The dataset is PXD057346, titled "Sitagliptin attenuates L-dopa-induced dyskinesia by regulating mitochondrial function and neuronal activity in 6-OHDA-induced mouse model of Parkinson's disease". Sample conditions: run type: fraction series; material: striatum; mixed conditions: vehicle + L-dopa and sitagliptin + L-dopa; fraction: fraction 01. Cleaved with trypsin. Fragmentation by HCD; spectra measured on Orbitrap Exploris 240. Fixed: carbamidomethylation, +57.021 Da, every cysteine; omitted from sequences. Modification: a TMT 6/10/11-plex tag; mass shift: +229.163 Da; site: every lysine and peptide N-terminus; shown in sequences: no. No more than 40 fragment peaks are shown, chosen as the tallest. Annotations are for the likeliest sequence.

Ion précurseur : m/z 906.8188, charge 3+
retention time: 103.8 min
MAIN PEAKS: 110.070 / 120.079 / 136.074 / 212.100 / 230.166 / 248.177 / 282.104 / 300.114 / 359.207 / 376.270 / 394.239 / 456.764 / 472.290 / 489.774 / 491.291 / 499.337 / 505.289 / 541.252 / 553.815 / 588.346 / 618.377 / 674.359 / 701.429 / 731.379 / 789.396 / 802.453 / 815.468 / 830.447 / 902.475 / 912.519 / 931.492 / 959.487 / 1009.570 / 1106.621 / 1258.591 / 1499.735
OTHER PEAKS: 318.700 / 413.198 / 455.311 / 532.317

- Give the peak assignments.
  * 491.29 = y2+ +KD
* 588.35 = y3+ +P
* 701.43 = y4+ +L
* 815.47 = y5+ +N
* 912.52 = y6+ +P
* 456.76 = y6++
* 1009.57 = y7+ +P
* 505.29 = y7++
* 1106.62 = y8+ +P
* 553.82 = y8++
* 359.21 = b1+ +E
* 472.29 = b2+ +I
* 674.36 = b3+ +W(ox)
* 731.38 = b4+ +G
* 830.45 = b5+ +V
* 959.49 = b6+ +E
* 1258.59 = b9+ +PSD
* 1499.74 = b11+ +LQ
* 802.45 = a5+
* 931.49 = a6+
* 212.10 = internal PN
* 282.10 = internal PSD-H2O
* 300.11 = internal PSD
* 413.20 = internal VEPS
* 455.31 = internal PK
* 541.25 = internal PSDLQ
* 230.17 = whole tag

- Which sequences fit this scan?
  EIW(ox)GVEPSDLQIPPPNLPKD (90%)